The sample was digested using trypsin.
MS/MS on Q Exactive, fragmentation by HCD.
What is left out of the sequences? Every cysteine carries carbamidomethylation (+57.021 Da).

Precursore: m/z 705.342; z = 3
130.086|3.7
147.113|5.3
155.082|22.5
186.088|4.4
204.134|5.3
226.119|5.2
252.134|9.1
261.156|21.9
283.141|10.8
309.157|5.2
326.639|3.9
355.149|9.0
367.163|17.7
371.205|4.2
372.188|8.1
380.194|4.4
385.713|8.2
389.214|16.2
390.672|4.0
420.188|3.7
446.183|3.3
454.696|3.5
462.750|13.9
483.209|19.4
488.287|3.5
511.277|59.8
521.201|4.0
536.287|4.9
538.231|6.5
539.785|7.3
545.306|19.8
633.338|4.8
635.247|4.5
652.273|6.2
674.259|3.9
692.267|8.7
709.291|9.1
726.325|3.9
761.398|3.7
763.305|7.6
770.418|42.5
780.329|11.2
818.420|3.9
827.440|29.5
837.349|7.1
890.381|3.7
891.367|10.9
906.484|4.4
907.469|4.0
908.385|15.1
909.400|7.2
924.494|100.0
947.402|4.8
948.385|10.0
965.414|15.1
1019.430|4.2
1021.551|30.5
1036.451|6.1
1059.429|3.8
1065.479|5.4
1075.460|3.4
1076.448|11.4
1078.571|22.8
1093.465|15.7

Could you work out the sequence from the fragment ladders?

In neutral form, the 3+ precursor at m/z 705.342 has a mass of 2113.004 Da.

y ladder as read from the C-terminus, with water plus a proton (19.018) as the base:
y1 147.113: +128.095 = K
y2 204.134: +57.021 = G
y3 261.156: +57.022 = G
y4 389.214: +128.058 = Q
y5 488.287: +99.073 = V
y6 545.306: +57.019 = G
y8 770.418: +225.112 = a gap (could be P + Q, in either order)
y9 827.440: +57.022 = G
y10 924.494: +97.054 = P
y11 1021.551: +97.057 = P
y12 1078.571: +57.020 = G
Whole peptide (MH+) minus the last y ion: 1035.44 = residues left unassigned

The b series goes from the N-terminus, and its starting value is a proton (1.007):
b? 226.119: +225.112 = a gap (could be P + Q, in either order)
b? 283.141: +57.022 = G
b? 380.194: +97.053 = P
b? 780.329: +400.135 = residues left unassigned
b? 837.349: +57.020 = G
b? 908.385: +71.036 = A
b? 1036.451: +128.066 = Q
b? 1093.465: +57.014 = G

Partial sequence: (225.112 Da)GP(400.135 Da)GAQGPPG(225.112 Da)GVQGGK.

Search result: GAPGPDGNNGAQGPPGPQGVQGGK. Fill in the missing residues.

- GAP: calculated 225.111, observed 225.112
- DGNN: calculated 400.134, observed 400.135
- PQ: calculated 225.111, observed 225.112
Calculated mass 2112.994 Da; observed 2113.004 Da.

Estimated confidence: 99%
Fragment assignments: 130.086 = y1-NH3 | 147.113 = y1 | 155.082 = int. PG | 186.088 = int. QG | 204.134 = y2 | 226.119 = b3 | 252.134 = int. PGP | 261.156 = y3 | 283.141 = b4 | 309.157 = int. GPPG | 367.163 = int. PGPD | 371.205 = y4-H2O | 372.188 = y4-NH3 | 380.194 = b5 | 385.713 = y8 2+ | 389.214 = y4 | 462.750 = y10 2+ | 488.287 = y5 | 511.277 = y11 2+ | 536.287 = int. PGPQGV | 538.231 = int. PGPDGN | 539.785 = y12 2+ | 545.306 = y6 | 763.305 = b9-NH3 | 770.418 = y8 | 780.329 = b9 | 827.440 = y9 | 837.349 = b10 | 890.381 = b11-H2O | 891.367 = b11-NH3 | 907.469 = y10-NH3 | 908.385 = b11 | 924.494 = y10 | 1019.430 = b12-NH3 | 1021.551 = y11 | 1036.451 = b12 | 1065.479 = a13 | 1075.460 = b13-H2O | 1076.448 = b13-NH3 | 1078.571 = y12 | 1093.465 = b13